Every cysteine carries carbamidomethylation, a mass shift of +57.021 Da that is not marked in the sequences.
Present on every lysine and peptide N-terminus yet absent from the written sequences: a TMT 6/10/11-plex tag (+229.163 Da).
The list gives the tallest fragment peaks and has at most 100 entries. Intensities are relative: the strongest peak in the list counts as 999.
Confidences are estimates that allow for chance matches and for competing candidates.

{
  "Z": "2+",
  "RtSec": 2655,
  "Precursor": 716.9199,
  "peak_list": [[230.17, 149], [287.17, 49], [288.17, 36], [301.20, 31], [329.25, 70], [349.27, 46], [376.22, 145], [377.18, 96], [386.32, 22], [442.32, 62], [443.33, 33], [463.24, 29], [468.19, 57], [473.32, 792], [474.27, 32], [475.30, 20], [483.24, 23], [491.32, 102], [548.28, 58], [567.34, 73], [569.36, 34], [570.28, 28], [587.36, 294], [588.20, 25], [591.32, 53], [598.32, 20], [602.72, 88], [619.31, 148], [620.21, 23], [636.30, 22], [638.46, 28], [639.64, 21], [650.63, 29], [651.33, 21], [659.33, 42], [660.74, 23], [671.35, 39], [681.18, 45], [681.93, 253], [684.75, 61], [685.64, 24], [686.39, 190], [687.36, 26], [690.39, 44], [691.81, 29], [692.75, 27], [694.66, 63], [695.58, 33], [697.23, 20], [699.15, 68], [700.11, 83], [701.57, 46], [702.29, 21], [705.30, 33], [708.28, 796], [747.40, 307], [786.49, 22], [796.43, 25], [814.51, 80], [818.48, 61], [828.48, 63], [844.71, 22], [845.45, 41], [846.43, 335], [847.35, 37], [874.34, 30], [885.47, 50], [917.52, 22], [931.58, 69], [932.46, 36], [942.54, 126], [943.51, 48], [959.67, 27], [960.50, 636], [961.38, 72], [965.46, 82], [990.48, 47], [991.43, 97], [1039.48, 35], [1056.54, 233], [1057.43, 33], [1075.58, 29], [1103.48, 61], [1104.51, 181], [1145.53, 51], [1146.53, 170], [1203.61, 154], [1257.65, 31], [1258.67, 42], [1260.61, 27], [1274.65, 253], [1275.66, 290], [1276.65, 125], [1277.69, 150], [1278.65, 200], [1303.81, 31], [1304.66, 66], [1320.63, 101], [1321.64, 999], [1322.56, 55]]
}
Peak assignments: {"a(1)": 349.27, "y(1)": 376.22, "b(1)": 377.18, "a(2)": 463.24, "y(2)": 473.32, "b(2)": 491.32, "b(3)": 548.28, "y(3)-H2O": 569.36, "y(3)": 587.36, "y(3) M+1": 588.20, "a(4)": 591.32, "b(4)": 619.31, "b(4) M+1": 620.21, "y(4)": 686.39, "y(4) M+1": 687.36, "precursor-H2O 2+": 708.28, "b(5)": 747.40, "y(5)-H2O": 796.43, "y(5)": 814.51, "a(6)": 818.48, "b(6)-H2O": 828.48, "b(6)": 846.43, "b(6) M+1": 847.35, "y(6)": 885.47, "y(7)": 942.54, "b(7)": 960.50, "b(7) M+1": 961.38, "y(8)": 1056.54}
Interpretation: FNGAQVNPK - 99%
PTMs: only the fixed ones
Cleavages seen: 8 of 8
Measured neutral mass: 1431.825 Da
Order taken from the database: none

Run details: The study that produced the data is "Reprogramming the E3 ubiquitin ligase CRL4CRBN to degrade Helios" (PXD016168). The material is from Homo sapiens. Conditions of this sample: run type: fraction series; strain: Jurkat; material: cells; health: T-cell acute lymphoblastic leukemia cell line; time: 4 hours; tmt channels: vehicle (DMSO) x3, ALV1 1 µM, ALV2 1 µM; fraction: 6. Digested with trypsin. Instrument and fragmentation method: Orbitrap Fusion Lumos, CID. Fragment masses are of low resolution, good to about 0.5 m/z.